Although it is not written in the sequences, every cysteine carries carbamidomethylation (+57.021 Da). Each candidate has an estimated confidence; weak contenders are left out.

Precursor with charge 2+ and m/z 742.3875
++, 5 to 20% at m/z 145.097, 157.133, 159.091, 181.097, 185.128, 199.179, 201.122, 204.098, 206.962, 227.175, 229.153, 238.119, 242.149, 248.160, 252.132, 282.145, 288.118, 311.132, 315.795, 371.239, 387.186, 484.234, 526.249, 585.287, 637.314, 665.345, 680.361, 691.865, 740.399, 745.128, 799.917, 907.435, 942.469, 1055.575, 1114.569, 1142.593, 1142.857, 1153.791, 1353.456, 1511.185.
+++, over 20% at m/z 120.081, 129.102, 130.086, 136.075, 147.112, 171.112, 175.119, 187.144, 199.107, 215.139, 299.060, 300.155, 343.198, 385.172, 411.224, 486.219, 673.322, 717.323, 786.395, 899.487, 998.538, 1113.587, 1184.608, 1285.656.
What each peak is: {"y(1)": 147.112, "y(2)": 248.160, "y(3)": 411.224, "y(4)": 526.249, "y(5)": 673.322, "y(6)": 786.395, "y(7)": 899.487, "y(9)": 1113.587, "y(10)": 1184.608, "y(11)": 1285.656, "y(12)++": 691.865, "b(2)": 199.107, "b(3)": 300.155, "b(5)": 486.219, "b(6)": 585.287, "y(1)-H2O": 129.102, "y(1)-NH3": 130.086, "b(2)-H2O": 181.097, "b(3)-H2O": 282.145, "b(7)-H2O": 680.361, "a(2)": 171.112, "LI-CO internal": 199.179, "LI internal": 227.175, "TAD internal": 288.118, "PTAD internal": 385.172, "TADV internal": 387.186, "imm. F": 120.081, "imm. Y": 136.075}
Assignment: TPTADVLIFDYTK (firm)
Molecular formula: C69H106N14O22 | Calculated mass: 1482.7606 Da | Error: -0.1 ppm | Explained intensity: 65% | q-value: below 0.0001

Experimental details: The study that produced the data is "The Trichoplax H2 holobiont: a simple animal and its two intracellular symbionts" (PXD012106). Derived from Trichoplax sp. H2. Recorded for this sample: material: whole animals. Proteins were digested with trypsin. Instrument: Q Exactive; fragmentation: HCD.